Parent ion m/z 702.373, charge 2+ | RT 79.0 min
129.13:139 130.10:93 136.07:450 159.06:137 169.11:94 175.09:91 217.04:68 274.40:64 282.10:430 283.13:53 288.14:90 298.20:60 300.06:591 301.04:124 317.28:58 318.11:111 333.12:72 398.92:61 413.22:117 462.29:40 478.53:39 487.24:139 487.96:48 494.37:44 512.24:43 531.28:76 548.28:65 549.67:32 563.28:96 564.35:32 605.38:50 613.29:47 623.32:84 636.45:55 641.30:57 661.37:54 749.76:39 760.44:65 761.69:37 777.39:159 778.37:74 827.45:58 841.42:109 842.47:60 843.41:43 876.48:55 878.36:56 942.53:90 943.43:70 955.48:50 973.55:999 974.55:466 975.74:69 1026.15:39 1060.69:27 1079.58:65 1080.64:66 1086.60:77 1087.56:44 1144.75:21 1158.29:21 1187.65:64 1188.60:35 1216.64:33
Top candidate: DTTLPVTLTEWK 0.99
Modified residues: none | Share of listed intensity explained: 56% | Backbone bonds with an ion: 8 of 11 | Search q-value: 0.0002 | Protein match: DENN domain-containing protein 2C (Dennd2c, Q6P9P8) | Residues: 369-380 | Taxon: Mus musculus | Neutral mass: 1402.731 Da | Residues whose order the peaks leave open: D1-T2, T7-L8, W11-K12
Ions assigned:
129.13 139 y1-H2O
130.10 93 ?
136.07 450 ?
159.06 137 imm. W
169.11 94 ?
175.09 91 ?
217.04 68 b2
274.40 64 ?
282.10 430 ?
283.13 53 ?
288.14 90 ?
298.20 60 ?
300.06 591 b3-H2O
301.04 124 ?
317.28 58 ?
318.11 111 b3
333.12 72 y2
398.92 61 ?
413.22 117 b4-H2O
462.29 40 y3
478.53 39 ?
487.24 139 y8²⁺
487.96 48 ?
494.37 44 ?
512.24 43 ?
531.28 76 ?
548.28 65 ?
549.67 32 ?
563.28 96 y4
564.35 32 y4 isotope
605.38 50 ?
613.29 47 ?
623.32 84 ?
636.45 55 ?
641.30 57 ?
661.37 54 ?
749.76 39 ?
760.44 65 y6-NH3
761.69 37 ?
777.39 159 y6
778.37 74 y6 isotope
827.45 58 ?
841.42 109 b8
842.47 60 b8 isotope
843.41 43 ?
876.48 55 y7
878.36 56 ?
942.53 90 b9
943.43 70 ?
955.48 50 y8-H2O
973.55 999 y8
974.55 466 y8 isotope
975.74 69 ?
1026.15 39 ?
1060.69 27 ?
1079.58 65 ?
1080.64 66 ?
1086.60 77 y9
1087.56 44 y9 isotope
1144.75 21 ?
1158.29 21 ?
1187.65 64 y10
1188.60 35 y10 isotope
1216.64 33 ?

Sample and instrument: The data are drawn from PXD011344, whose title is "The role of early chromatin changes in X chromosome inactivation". Sampled organism(s): Mus musculus. Sample conditions: strain: TX1072 female embryonic stem cell line or derived clone; material: embryonic stem cell nuclear extract; extract: anti-FLAG immunoprecipitation, on-bead digest. Protein digestion was performed with trypsin. The instrument in this experiment was Orbitrap Fusion; ions were fragmented by HCD. Low-resolution MS/MS; allow 0.5 m/z on fragment masses.